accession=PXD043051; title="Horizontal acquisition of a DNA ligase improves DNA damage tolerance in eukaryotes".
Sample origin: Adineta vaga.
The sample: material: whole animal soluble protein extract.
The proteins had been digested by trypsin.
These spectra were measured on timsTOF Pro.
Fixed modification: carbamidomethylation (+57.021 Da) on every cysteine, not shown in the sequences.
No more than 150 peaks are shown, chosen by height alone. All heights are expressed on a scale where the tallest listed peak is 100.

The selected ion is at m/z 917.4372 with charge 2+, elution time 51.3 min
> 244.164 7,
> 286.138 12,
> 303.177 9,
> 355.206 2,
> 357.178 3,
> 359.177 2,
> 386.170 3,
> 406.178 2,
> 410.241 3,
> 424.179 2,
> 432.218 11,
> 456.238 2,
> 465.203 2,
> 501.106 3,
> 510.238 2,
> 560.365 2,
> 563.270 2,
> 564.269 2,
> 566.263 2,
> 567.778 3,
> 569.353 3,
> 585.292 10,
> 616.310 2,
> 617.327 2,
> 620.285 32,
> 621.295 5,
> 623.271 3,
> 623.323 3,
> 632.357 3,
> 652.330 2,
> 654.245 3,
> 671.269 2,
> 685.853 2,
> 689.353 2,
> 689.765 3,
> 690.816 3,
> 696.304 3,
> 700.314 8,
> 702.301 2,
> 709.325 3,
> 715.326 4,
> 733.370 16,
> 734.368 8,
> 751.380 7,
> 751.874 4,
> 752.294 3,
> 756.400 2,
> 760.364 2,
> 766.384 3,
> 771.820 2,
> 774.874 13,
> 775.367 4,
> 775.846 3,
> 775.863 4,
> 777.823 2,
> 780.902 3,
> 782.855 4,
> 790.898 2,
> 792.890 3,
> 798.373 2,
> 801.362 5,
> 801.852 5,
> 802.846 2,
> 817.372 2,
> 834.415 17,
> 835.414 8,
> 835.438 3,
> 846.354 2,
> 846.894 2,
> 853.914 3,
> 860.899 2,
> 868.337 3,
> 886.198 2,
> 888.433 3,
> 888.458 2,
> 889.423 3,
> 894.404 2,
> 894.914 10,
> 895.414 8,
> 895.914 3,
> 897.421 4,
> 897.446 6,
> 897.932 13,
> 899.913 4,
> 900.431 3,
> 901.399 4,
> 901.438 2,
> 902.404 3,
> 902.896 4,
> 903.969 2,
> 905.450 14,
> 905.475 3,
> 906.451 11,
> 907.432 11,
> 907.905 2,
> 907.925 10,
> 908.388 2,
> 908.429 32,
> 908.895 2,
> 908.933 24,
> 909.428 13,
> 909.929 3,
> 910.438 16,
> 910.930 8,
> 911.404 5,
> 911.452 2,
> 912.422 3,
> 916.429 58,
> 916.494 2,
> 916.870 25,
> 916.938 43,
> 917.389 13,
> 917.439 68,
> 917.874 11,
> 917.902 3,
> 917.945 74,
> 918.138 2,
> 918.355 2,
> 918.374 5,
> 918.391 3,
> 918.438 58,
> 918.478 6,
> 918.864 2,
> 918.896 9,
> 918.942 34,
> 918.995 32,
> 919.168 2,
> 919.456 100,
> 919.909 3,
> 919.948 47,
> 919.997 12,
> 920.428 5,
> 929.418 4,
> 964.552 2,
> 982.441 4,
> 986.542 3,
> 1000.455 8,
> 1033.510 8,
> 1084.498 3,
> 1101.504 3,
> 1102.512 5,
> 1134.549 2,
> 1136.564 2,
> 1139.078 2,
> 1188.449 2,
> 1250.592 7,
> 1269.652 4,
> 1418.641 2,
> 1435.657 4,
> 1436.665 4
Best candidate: VDALGEDTQATLGMEQR
How sure: confident, 99%
Monoisotopic mass: 1832.8574 Da
Intensity explained: 36%
Cleavages seen: 13 of 16
Observed mass: 1832.860 Da
Order taken from the database: V1-A3, Q16-R17
Fragment assignments: 303.177 is y2+; 432.218 is y3+; 563.270 is y4+; 620.285 is y5+; 733.370 is y6+; 834.415 is y7+; 905.450 is y8+; 1033.510 is y9+; 1134.549 is y10+; 567.778 is y10++; 1435.657 is y13+; 774.874 is y14++; 286.138 is b3+; 456.238 is b5+; 585.292 is b6+; 700.314 is b7+; 801.362 is b8+; 929.418 is b9+; 1000.455 is b10+; 1101.504 is b11+; 817.372 is y7-NH3+; 888.433 is y8-NH3+; 1418.641 is y13-NH3+; 709.325 is y13-H2O++; 911.404 is b9-H2O+; 982.441 is b10-H2O+; 1084.498 is b11-NH3+; 908.429 is parent-H2O++; 917.439 is parent++; 357.178 is int DALG; 734.368 is y6+ 13C; 835.414 is y7+ 13C; 906.451 is y8+ 13C; 908.933 is parent-H2O++ 13C; 909.428 is parent-H2O++ 13C2; 909.929 is parent-H2O++ 13C3; 917.945 is parent++ 13C; 1436.665 is y13+ 13C